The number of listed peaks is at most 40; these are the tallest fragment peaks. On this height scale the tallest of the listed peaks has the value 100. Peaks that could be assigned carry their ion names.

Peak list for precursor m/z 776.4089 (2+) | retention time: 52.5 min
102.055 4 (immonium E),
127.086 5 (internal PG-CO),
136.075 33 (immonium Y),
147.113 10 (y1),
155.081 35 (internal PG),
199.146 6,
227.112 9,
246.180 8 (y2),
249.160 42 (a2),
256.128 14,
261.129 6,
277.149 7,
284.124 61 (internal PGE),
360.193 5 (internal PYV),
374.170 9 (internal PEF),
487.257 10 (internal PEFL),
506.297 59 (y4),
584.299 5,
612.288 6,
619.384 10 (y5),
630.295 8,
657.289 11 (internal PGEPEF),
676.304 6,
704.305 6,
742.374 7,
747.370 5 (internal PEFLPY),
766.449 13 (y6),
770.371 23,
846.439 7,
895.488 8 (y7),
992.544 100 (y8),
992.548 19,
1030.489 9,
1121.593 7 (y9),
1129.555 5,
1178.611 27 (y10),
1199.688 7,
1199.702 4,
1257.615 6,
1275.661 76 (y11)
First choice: YIPGEPEFLPYVK
Reliability: 99%
Mods: none
Molecular formula: C77H110N14O20
Precursor mass error: +0.8 ppm
Matched intensity: 77%
Backbone bonds with an ion: 10 of 12
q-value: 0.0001

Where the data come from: The protein sample was treated with trypsin for digestion.